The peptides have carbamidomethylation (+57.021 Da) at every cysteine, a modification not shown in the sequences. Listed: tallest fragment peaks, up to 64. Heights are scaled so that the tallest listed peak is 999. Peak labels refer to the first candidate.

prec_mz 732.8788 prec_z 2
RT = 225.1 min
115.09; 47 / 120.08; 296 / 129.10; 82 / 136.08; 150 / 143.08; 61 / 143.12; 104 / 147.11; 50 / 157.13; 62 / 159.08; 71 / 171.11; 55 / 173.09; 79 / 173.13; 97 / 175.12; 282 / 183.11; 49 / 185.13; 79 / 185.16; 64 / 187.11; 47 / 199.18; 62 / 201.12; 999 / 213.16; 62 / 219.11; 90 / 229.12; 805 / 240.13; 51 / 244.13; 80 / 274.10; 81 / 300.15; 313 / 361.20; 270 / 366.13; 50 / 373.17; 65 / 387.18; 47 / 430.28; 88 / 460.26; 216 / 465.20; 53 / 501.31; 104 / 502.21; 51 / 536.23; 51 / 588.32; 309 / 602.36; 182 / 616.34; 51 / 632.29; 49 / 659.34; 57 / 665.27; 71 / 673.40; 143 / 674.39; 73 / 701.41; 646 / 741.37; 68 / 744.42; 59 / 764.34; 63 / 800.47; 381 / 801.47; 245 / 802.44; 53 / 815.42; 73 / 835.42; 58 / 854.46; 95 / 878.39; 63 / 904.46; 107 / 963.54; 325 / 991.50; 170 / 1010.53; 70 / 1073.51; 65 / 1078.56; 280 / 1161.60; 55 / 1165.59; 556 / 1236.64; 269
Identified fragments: immonium Y 136.08 | int LA-CO 157.13 | int AS 159.08 | y1+ 175.12 | int LA 185.13 | int VL-CO 185.16 | a2+ 201.12 | int VL 213.16 | b2+ 229.12 | int ASD 274.10 | b3+ 300.15 | y2+ 361.20 | int SDY 366.13 | b4+ 387.18 | y3+ 460.26 | int SDYV 465.20 | b5+ 502.21 | y4+ 588.32 | b6+ 665.27 | y5+ 701.41 | b7+ 764.34 | y6+ 800.47 | y7+ 963.54 | y8+ 1078.56 | y9+ 1165.59 | y10+ 1236.64
Candidates, best first:
1. DLASDYVLQVWR, probability 99%
Theoretical neutral mass: 1463.7409 Da
Mass error: +1.5 ppm
Bond coverage: 10 of 11
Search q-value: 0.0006
Neutral mass: 1463.743 Da
Residues the ladder does not order: D1-L2

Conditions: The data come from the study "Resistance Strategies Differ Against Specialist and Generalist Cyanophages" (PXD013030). The sample: organism: Synechococcus; treatment: cyanophage infection. Proteolysis: trypsin. Fragmentation by HCD; spectra measured on Q Exactive.